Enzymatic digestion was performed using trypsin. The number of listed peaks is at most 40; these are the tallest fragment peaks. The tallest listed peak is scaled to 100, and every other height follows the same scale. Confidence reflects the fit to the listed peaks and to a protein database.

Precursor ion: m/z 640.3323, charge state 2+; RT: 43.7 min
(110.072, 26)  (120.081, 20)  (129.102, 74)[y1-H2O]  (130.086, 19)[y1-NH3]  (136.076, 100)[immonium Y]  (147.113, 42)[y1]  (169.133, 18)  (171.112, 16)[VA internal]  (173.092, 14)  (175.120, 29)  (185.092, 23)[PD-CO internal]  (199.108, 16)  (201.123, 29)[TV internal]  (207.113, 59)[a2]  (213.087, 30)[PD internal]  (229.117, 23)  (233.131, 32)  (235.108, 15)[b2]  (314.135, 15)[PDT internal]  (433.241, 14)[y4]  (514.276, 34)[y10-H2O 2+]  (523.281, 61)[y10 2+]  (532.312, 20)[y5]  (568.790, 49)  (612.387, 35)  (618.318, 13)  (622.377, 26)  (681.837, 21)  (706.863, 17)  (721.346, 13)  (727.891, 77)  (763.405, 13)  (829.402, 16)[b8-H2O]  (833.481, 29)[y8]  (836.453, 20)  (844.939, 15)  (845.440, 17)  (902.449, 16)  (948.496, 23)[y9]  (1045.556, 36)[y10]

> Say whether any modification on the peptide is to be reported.
None.

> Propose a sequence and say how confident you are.
AYPDTTVVANTK, probability 0.99

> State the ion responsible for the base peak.
The peak at m/z 136.076 belongs to immonium Y, i.e. the immonium ion of tyrosine.

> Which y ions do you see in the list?
y1, y4, y5, y8, y9 and y10.

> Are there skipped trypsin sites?
There are none.

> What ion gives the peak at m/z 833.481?
m/z 833.481 represents y8, namely the last 8 residues (TTVVANTK), charge 1+.